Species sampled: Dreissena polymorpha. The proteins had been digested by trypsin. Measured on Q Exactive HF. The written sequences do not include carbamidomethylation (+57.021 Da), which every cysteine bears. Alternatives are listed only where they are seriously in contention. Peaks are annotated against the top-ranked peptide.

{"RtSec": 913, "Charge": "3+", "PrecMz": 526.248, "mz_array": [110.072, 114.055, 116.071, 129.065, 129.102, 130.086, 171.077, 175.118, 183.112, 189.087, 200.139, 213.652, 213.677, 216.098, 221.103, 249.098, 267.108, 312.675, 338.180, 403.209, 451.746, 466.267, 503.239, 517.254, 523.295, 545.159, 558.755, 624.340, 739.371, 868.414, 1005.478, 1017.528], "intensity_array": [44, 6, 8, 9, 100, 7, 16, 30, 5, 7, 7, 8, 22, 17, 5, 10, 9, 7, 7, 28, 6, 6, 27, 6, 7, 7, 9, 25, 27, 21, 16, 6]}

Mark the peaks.
110.072 [imm H] | 175.118 [y1] | 216.098 [b2] | 249.098 [int. EH-H2O] | 267.108 [int. EH] | 312.675 [y5^2+] | 338.180 [y2] | 503.239 [y8^2+] | 523.295 [y4] | 558.755 [y9-H2O^2+] | 624.340 [y5] | 739.371 [y6] | 868.414 [y7] | 1005.478 [y8]

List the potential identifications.
TNNIEHEDTGKYR
ID confidence: 0.99

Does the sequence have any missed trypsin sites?
missed=1; after K11.

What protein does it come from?
Coatomer subunit beta (DPMN_050297, A0A9D4HM55), residues 410 to 422.

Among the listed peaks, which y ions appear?
y1, y2, y4, y5, y6, y7 and y8.